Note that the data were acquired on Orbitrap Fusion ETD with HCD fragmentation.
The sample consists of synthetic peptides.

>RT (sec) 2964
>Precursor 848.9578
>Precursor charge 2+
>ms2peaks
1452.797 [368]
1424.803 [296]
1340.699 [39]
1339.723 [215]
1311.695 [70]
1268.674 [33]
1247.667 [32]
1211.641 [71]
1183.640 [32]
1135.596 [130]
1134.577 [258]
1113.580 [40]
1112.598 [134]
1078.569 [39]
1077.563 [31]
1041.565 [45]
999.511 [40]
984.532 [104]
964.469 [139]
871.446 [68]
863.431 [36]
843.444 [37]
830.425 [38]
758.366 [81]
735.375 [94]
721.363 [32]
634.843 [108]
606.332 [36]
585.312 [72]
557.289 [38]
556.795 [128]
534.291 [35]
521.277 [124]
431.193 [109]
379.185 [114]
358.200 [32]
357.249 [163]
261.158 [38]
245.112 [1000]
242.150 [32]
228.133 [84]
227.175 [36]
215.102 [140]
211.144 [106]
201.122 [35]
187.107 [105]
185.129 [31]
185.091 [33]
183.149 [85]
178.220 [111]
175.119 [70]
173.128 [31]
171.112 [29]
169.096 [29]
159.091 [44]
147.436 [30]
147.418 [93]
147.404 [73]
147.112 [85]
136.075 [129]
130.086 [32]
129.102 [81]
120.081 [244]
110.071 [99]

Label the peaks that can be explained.
171.112 [LG internal], 183.149 [LP-CO internal], 185.129 [AL internal], 211.144 [LP internal], 227.175 [IL internal], 228.133 [GAV internal], 242.150 [QI internal], 245.112 [y2+], 358.200 [y3+], 521.277 [b10++], 556.795 [b11++], 557.289 [b11++ 13C], 585.312 [y6+], 606.332 [b12++], 634.843 [b13++], 758.366 [b7+], 843.444 [a8+], 871.446 [b8+], 984.532 [b9+], 1041.565 [b10+], 1112.598 [b11+], 1211.641 [b12+], 1268.674 [b13+], 1339.723 [b14+], 1424.803 [a15+], 1452.797 [b15+]

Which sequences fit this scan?
ADRMVGQILGAVGALPE, probability 99%

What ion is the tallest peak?
The ion y2+ accounts for m/z 245.112: the last 2 residues (PE), charge 1+.